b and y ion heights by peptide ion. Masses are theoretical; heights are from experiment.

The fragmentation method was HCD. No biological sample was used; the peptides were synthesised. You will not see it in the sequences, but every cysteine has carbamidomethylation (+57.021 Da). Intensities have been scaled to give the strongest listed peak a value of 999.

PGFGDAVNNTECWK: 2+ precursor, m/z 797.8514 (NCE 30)
147.113/309 (y1)
155.081/853 (b2)
302.150/286 (b3)
333.192/442 (y2)
359.171/279 (b4)
474.198/875 (b5)
493.223/602 (y3)
545.235/210 (b6)
622.265/235 (y4)
644.304/305 (b7)
720.814/74 (y12^2)
723.313/270 (y5)
749.325/83 (y13^2)
758.347/108 (b8)
837.356/319 (y6)
951.399/999 (y7)
1050.467/549 (y8)
1102.480/164 (b11)
1121.504/617 (y9)
1236.531/163 (y10)
1262.511/74 (b12)
1293.553/466 (y11)
1497.643/251 (y13)

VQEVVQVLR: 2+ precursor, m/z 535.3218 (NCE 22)
175.119/75 (y1)
228.134/909 (b2)
258.169/1 (y4^2)
288.203/79 (y2)
307.703/6 (y5^2)
357.177/294 (b3)
387.271/68 (y3)
421.758/10 (y7^2)
456.245/167 (b4)
485.788/252 (y8^2)
515.330/191 (y4)
555.314/59 (b5)
614.398/330 (y5)
683.372/20 (b6)
713.467/307 (y6)
782.441/19 (b7)
842.509/999 (y7)
895.525/19 (b8)
970.568/15 (y8)

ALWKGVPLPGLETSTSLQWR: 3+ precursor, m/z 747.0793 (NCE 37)
175.119/430 (y1)
185.128/124 (b2)
361.198/426 (y2)
371.208/92 (b3)
376.726/160 (b7^2)
489.257/336 (y3)
510.305/92 (b10^2)
556.324/257 (b5)
602.341/358 (y4)
655.393/845 (b6)
687.854/79 (y12^2)
689.373/612 (y5)
752.445/112 (b7)
790.421/680 (y6)
865.529/908 (b8)
877.453/819 (y7)
978.500/999 (y8)
1019.604/432 (b10)
1107.543/612 (y9)
1132.688/72 (b11)
1220.627/85 (y10)
1277.648/238 (y11)
1374.701/157 (y12)

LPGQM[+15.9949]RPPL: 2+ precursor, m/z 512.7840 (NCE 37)
211.144/52 (b2)
229.155/92 (y2)
268.166/15 (b3)
326.207/235 (y3)
350.184/5 (b6^2)
379.205/19 (y6^2)
396.224/11 (b4)
398.710/4 (b7^2)
407.716/15 (y7^2)
447.237/22 (b8^2)
456.242/999 (y8^2)
482.309/101 (y4)
543.260/3 (b5)
629.344/137 (y5)
699.361/5 (b6)
757.403/91 (y6)
796.413/37 (b7)
814.424/557 (y7)
911.477/85 (y8)

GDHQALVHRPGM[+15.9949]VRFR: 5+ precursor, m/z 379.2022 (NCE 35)
175.119/847 (y1)
289.182/236 (y4^2)
310.115/423 (b3)
322.187/234 (y2)
345.527/66 (y8^3)
390.204/145 (b11^3)
391.211/999 (y6^2)
391.214/999 (y9^3)
424.237/999 (y10^3)
438.173/578 (b4)
439.737/385 (y7^2)
461.931/181 (y11^3)
485.610/101 (y12^3)
509.210/636 (b5)
622.294/138 (b6)

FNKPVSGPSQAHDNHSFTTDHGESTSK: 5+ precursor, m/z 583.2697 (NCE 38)
147.113/751 (y1)
234.145/629 (y2)
249.121/45 (y7^3)
262.119/484 (b2)
335.193/205 (y3)
365.698/44 (b7^2)
373.177/695 (y7^2)
390.214/126 (b3)
422.225/507 (y4)
430.691/168 (y8^2)
478.548/42 (y13^3)
481.215/122 (y9^2)
487.266/134 (b4)
531.739/219 (y10^2)
551.267/208 (y5)
586.335/104 (b5)
600.591/164 (y16^3)
605.273/166 (y11^2)
608.289/999 (y6)
624.270/174 (y17^3)
648.789/218 (y12^2)
673.367/48 (b6)
695.967/114 (y19^3)
717.318/93 (y13^2)
728.318/155 (y20^3)
730.388/151 (b7)
745.348/598 (y7)
747.325/142 (y21^3)
774.340/130 (y14^2)
776.336/141 (y22^3)
831.853/126 (y15^2)
860.374/275 (y8)
900.383/159 (y16^2)
935.901/148 (y17^2)
961.422/245 (y9)
1043.446/58 (y19^2)
1062.470/254 (y10)
1209.538/175 (y11)
1296.570/131 (y12)

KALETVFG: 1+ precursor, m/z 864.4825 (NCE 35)
200.139/275 (b2)
223.108/380 (y2)
313.223/779 (b3)
322.176/67 (y3)
423.224/29 (y4)
442.266/791 (b4)
543.314/670 (b5)
642.382/999 (b6)
665.350/12 (y6)
789.451/266 (b7)

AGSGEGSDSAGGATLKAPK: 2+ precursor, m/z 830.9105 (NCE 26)
216.098/35 (b3)
244.166/999 (y2)
273.119/24 (b4)
315.203/570 (y3)
402.162/267 (b5)
443.298/228 (y4)
459.183/36 (b6)
546.215/87 (b7)
556.382/98 (y5)
601.822/36 (y13^2)
630.333/438 (y14^2)
657.429/147 (y6)
661.242/440 (b8)
694.854/205 (y15^2)
709.331/85 (b17^2)
723.365/346 (y16^2)
728.466/28 (y7)
748.274/47 (b9)
766.881/594 (y17^2)
785.488/125 (y8)
795.392/222 (y18^2)
819.312/201 (b10)
842.509/643 (y9)
876.333/32 (b11)
913.547/285 (y10)
1000.579/626 (y11)
1004.392/49 (b13)
1105.439/40 (b14)
1115.605/315 (y12)
1202.638/254 (y13)
1218.523/139 (b15)
1259.659/461 (y14)
1346.618/170 (b16)
1417.655/440 (b17)

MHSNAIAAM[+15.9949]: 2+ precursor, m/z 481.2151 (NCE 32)
166.053/999 (y1)
237.090/395 (y2)
269.107/220 (b2)
308.127/89 (y3)
356.139/48 (b3)
470.182/50 (b4)
541.219/332 (b5)
654.303/157 (b6)
725.340/136 (b7)
796.377/48 (b8)

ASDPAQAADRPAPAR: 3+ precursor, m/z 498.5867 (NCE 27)
159.076/65 (b2)
175.119/10 (y1)
256.153/1 (y5^2)
274.103/37 (b3)
334.204/24 (y6^2)
343.209/4 (y3)
371.156/5 (b4)
391.717/10 (y7^2)
427.236/38 (y8^2)
442.193/5 (b5)
462.754/116 (y9^2)
492.231/4 (b10^2)
511.299/12 (y5)
526.783/132 (y10^2)
562.302/156 (y11^2)
570.252/5 (b6)
610.828/999 (y12^2)
641.289/3 (b7)
660.321/3 (b14^2)
667.400/20 (y6)
668.342/345 (y13^2)
711.858/105 (y14^2)

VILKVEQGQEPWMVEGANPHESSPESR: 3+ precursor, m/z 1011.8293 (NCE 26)
175.119/96 (y1)
213.160/488 (b2)
262.151/437 (y2)
326.244/240 (b3)
391.194/20 (y3)
454.339/238 (b4)
464.710/196 (y8^2)
488.246/304 (y4)
513.236/729 (y9^2)
553.407/564 (b5)
562.819/80 (b10^2)
570.257/169 (y10^2)
575.278/198 (y5)
605.776/54 (y11^2)
611.346/57 (b11^2)
634.287/466 (y12^2)
662.310/467 (y6)
682.450/341 (b6)
698.808/271 (y13^2)
704.385/164 (b12^2)
748.342/225 (y14^2)
769.905/124 (b13^2)
791.353/405 (y7)
810.508/365 (b7)
813.862/165 (y15^2)
819.440/58 (b14^2)
867.530/91 (b8)
883.961/37 (b15^2)
906.902/30 (y16^2)
912.472/123 (b16^2)
928.412/176 (y8)
955.429/858 (y17^2)
995.588/149 (b9)
1005.012/68 (b18^2)
1019.950/195 (y18^2)
1025.465/999 (y9)
1083.979/66 (y19^2)
1112.490/421 (y20^2)
1122.068/67 (b20^2)
1124.631/489 (b10)
1139.508/320 (y10)
1176.519/180 (y21^2)
1186.589/119 (b21^2)
1210.545/93 (y11)
1230.105/33 (b22^2)
1241.040/515 (y22^2)
1267.566/365 (y12)
1273.621/76 (b23^2)
1290.575/393 (y23^2)
1354.622/116 (y24^2)
1386.668/73 (b25^2)
1396.609/392 (y13)
1407.763/120 (b12)
1411.164/79 (y25^2)
1495.677/220 (y14)
1538.804/61 (b13)
1626.718/64 (y15)
1637.872/38 (b14)
1909.850/38 (y17)

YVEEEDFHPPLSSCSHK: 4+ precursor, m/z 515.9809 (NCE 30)
147.113/115 (y1)
263.139/444 (b2)
284.172/51 (y2)
309.637/93 (y5^2)
338.168/26 (y9^3)
353.153/120 (y6^2)
371.204/38 (y3)
432.877/35 (y11^3)
458.221/90 (y8^2)
506.748/999 (y9^2)
525.214/30 (b8^2)
531.234/141 (y4)
575.277/211 (y10^2)
618.266/320 (y5)
648.811/147 (y11^2)
705.298/640 (y6)
706.325/561 (y12^2)
770.846/495 (y13^2)
818.383/94 (y7)
835.367/314 (y14^2)
899.889/124 (y15^2)
915.435/194 (y8)
1012.488/804 (y9)